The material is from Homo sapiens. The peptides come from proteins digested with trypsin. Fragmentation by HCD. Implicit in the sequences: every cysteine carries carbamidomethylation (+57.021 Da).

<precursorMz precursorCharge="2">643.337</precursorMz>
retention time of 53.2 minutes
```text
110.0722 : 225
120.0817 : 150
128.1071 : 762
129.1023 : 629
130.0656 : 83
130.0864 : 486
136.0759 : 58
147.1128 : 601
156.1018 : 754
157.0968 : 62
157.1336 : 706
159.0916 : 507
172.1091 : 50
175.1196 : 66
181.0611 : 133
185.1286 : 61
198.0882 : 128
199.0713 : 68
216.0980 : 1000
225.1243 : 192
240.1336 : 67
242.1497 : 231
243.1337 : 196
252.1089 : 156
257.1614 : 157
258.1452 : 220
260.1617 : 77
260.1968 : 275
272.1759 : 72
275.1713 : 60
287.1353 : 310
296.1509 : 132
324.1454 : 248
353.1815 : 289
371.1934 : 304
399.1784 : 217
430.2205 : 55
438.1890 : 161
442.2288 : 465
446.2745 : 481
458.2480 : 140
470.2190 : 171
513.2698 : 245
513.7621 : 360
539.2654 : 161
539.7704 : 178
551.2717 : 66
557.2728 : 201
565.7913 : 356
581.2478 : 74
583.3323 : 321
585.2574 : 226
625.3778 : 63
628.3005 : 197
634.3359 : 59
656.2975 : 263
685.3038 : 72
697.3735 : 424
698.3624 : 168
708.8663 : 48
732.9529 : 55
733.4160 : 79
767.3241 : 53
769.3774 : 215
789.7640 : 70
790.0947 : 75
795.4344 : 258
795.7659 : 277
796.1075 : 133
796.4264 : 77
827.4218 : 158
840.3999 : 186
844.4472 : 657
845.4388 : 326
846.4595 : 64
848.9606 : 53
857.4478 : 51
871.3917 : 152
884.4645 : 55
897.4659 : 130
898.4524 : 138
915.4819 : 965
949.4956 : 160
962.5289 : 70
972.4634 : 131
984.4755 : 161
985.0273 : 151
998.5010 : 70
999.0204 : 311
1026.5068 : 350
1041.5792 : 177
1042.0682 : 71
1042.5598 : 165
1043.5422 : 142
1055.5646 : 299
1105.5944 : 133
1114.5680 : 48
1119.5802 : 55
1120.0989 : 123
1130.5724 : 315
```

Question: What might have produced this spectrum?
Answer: [Acetyl]-LSQAFNHWLK (prob. 99%)

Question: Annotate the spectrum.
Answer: 110.0722 (imm H), 120.0817 (imm F), 128.1071 (a1), 129.1023 (y1-H2O), 130.0864 (y1-NH3), 147.1128 (y1), 156.1018 (b1), 159.0916 (imm W), 198.0882 (internal SQ-H2O), 216.0980 (internal SQ), 225.1243 (b2-H2O), 243.1337 (b2), 252.1089 (internal NH), 260.1968 (y2), 287.1353 (internal SQA), 296.1509 (internal HW-CO), 324.1454 (internal HW), 353.1815 (b3-H2O), 371.1934 (b3), 399.1784 (internal FNH), 438.1890 (internal NHW), 442.2288 (b4), 446.2745 (y3), 458.2480 (y7²⁺), 513.7621 (y8-NH3²⁺), 551.2717 (internal NHWL), 557.2728 (y9-NH3²⁺), 565.7913 (y9²⁺), 583.3323 (y4), 585.2574 (internal FNHW), 634.3359 (prec-H2O²⁺), 697.3735 (y5), 827.4218 (y6-NH3), 840.3999 (b7), 844.4472 (y6), 898.4524 (y7-NH3), 915.4819 (y7), 1026.5068 (y8-NH3), 1043.5422 (y8), 1130.5724 (y9)

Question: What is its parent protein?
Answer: Geranylgeranyl pyrophosphate synthase (GGPS1, O95749), residues 31 to 40.

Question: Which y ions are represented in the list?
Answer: y1, y2, y3, y4, y5, y6, y7, y8 and y9.